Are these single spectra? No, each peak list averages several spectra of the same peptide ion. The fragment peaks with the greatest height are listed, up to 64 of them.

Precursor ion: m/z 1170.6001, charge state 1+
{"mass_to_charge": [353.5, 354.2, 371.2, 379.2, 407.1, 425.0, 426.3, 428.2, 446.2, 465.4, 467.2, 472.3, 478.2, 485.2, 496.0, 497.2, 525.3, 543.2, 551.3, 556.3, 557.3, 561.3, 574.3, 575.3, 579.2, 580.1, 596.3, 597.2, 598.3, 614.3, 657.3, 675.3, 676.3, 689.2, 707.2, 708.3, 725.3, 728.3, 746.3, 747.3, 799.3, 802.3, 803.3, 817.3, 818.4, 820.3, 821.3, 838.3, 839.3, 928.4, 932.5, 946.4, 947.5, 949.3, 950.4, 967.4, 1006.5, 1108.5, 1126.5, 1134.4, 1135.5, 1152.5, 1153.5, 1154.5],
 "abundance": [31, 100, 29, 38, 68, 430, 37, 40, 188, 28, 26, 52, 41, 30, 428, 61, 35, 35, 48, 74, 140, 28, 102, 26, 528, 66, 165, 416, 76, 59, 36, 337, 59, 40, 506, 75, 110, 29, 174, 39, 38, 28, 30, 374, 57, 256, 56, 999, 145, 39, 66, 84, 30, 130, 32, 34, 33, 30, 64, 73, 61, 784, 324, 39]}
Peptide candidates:
- Q[-17.0265]LEAATQLEGK - 0.99
Chemical formula: C50H83N13O19
Calculated mass: 1169.5928 Da
Matched intensity: 74%
Taxon: Escherichia coli
What each peak is: 354.2 = b3; 425.0 = b4; 446.2 = y4; 478.2 = b5-H2O; 557.3 = y5-NH3; 574.3 = y5; 575.3 = y5 iso1; 579.2 = b6-H2O; 580.1 = b6-H2O iso1; 597.2 = b6; 598.3 = b6 iso1; 675.3 = y6; 676.3 = y6 iso1; 707.2 = b7-H2O; 708.3 = b7-H2O iso1; 725.3 = b7; 746.3 = y7; 747.3 = y7 iso1; 817.3 = y8; 818.4 = y8 iso1; 820.3 = b8-H2O; 821.3 = b8-H2O iso1; 838.3 = b8; 839.3 = b8 iso1; 946.4 = y9; 947.5 = y9 iso1; 949.3 = b9-H2O; 950.4 = b9-H2O iso1; 1152.5 = parent-H2O

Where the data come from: The specimen is from Escherichia coli. Peptides were fragmented with CID. Low-resolution MS/MS; allow 0.5 m/z on fragment masses.